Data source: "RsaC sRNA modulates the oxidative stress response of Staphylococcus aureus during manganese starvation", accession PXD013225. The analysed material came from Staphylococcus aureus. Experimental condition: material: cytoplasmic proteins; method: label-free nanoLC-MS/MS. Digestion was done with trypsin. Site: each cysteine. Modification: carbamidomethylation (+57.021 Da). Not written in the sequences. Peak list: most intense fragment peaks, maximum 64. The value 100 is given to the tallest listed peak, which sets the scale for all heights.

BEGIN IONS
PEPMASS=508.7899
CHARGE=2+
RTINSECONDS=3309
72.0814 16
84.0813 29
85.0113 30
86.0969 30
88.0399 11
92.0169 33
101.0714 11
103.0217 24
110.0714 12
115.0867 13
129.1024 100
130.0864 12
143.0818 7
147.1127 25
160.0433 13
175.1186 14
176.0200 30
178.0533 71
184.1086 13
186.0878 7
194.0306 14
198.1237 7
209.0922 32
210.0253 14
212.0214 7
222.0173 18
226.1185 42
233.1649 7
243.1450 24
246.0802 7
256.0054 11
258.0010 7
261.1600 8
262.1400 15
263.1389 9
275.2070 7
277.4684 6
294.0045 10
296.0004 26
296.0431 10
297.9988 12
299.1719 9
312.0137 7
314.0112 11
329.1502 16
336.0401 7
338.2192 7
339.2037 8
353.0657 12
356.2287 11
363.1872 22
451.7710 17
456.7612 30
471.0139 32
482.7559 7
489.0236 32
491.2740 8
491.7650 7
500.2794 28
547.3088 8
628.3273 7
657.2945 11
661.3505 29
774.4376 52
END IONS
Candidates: {"NKLNALTDK": "secure"}
Modifications: none; Theoretical neutral mass: 1015.5662 Da; Precursor error: -0.9 ppm; Matched intensity: 41%; Bond coverage: 7 of 8; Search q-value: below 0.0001; From protein: Small ribosomal subunit protein uS3 (rpsC, P66552); Organism: Staphylococcus aureus; Measured neutral mass: 1015.565 Da; Order taken from the database: A5-L6
Interpreted peaks: 147.1127 -> y(1) | 262.1400 -> y(2) | 363.1872 -> y(3) | 547.3088 -> y(5) | 661.3505 -> y(6) | 774.4376 -> y(7) | 451.7710 -> y(8)++ | 243.1450 -> b(2) | 356.2287 -> b(3) | 129.1024 -> y(1)-H2O | 130.0864 -> y(1)-NH3 | 226.1185 -> b(2)-NH3 | 338.2192 -> b(3)-H2O | 339.2037 -> b(3)-NH3 | 500.2794 -> prec-NH3++ | 299.1719 -> internal LNA | 84.0813 -> immonium K-NH3 | 86.0969 -> immonium L/I | 88.0399 -> immonium D